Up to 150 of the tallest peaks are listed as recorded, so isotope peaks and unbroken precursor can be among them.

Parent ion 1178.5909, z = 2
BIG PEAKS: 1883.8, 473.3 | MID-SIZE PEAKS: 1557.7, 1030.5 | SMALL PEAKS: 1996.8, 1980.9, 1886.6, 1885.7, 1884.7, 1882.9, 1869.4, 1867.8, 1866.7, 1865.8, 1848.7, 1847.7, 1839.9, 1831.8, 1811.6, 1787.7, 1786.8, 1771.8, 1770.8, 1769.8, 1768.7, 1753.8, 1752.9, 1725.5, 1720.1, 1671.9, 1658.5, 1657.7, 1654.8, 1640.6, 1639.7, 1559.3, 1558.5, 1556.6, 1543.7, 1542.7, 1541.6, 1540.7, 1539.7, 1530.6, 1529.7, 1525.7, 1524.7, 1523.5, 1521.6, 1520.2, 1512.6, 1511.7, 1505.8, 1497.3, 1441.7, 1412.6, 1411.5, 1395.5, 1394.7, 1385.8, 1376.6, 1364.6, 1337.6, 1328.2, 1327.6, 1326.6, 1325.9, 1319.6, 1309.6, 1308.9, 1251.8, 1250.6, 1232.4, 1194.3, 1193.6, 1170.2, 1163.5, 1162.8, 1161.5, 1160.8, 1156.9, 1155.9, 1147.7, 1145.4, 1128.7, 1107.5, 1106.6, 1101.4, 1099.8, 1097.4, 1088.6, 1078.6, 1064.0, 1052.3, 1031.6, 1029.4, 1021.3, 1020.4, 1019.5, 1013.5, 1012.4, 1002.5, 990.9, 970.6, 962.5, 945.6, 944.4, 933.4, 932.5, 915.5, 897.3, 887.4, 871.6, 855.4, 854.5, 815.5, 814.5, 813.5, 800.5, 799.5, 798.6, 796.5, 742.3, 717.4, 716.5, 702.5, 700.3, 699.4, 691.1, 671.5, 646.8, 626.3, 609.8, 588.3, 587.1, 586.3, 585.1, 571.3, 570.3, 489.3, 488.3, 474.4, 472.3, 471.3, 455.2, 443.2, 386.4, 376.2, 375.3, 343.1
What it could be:
  [TMT6plex]-LQDLDTDYGSGYPNDPK[TMT6plex] (confidence 0.99)
Modified residues: a TMT 6/10/11-plex tag on the N-terminus and a TMT 6/10/11-plex tag on K17
Chemical formula: C98[13C]8H160N22[15N]2O36
Explained intensity: 85%
Bonds covered: 11 of 16
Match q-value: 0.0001
Source protein: Ribonuclease H2 subunit A (RNASEH2A, O75792)
Position in protein: 199-215
Precursor neutral mass: 2355.167 Da
Order not shown by the fragments: L1-D3, T6-D7, P13-N14, P16-K17
Interpreted peaks:
- b(15), 1883.8
- y(2), 473.3
- b(12), 1557.7
- b(7), 1030.5
- y(10), 1326.6
- b(5), 814.5
- b(15) isotope, 1884.7
- y(5), 799.5
- y(12), 1542.7
- b(3), 586.3
- y(14), 1770.8
- b(15)-H2O, 1865.8
- b(11), 1394.7
- b(8), 1193.6
- a(12), 1529.7
- b(14), 1768.7
- b(10), 1337.6
- y(9), 1163.5
- b(9), 1250.6
- y(13), 1657.7
- y(7), 1019.5
- y(10) isotope, 1327.6
- y(2) isotope, 474.4
- b(12) isotope, 1558.5
- y(14) isotope, 1771.8
- b(7) isotope, 1031.6
- y(5) isotope, 800.5
- y(12) isotope, 1543.7
- b(5) isotope, 815.5
- b(14) isotope, 1769.8
- b(9) isotope, 1251.8
- y(7) isotope, 1020.4
- b(11) isotope, 1395.5
- y(13) isotope, 1658.5

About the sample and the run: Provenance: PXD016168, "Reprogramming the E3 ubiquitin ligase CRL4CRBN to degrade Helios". The sample was taken from Homo sapiens. Experimental condition: run type: fraction series; strain: Jurkat; material: cells; health: T-cell acute lymphoblastic leukemia cell line; time: 4 hours; tmt channels: vehicle (DMSO) x3, ALV1 1 µM, ALV2 1 µM; fraction: 3. Digestion of the proteins employed trypsin. Acquisition details: instrument Orbitrap Fusion Lumos, fragmentation CID. Low-resolution MS/MS; allow 0.5 m/z on fragment masses.